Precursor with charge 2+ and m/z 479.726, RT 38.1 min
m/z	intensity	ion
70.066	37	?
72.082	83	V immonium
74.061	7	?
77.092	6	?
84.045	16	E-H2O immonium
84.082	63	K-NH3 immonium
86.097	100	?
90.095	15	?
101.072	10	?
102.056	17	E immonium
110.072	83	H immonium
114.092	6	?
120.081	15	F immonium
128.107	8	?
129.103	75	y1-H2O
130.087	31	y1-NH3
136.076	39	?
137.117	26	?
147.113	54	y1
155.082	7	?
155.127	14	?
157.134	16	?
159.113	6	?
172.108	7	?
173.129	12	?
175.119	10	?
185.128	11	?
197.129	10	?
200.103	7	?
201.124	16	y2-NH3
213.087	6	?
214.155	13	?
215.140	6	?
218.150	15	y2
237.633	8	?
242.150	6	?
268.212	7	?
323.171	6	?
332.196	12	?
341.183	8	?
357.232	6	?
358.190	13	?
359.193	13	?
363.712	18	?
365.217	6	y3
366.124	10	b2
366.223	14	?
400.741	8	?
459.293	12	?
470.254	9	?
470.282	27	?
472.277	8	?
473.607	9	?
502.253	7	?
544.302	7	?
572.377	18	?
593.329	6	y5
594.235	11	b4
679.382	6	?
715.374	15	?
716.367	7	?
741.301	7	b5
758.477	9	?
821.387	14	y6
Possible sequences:
#1 HC(+125.05)VEFAK: 99%
Mods: N-ethylmaleimide on C2 | Elemental formula: C43H63N11O12S | Calculated monoisotopic mass: 957.4378 Da | Backbone bonds with an ion: 5 of 6 | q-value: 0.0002 | Measured neutral mass: 957.437 Da

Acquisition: This one is from Drosophila melanogaster. Conditions of this sample: strain: S2R+; material: cells; silac mix: Hakai knockdown (heavy) vs lacZ control knockdown (light), forward. Protein cleavage by trypsin. Acquisition details: instrument Q Exactive Plus, fragmentation HCD.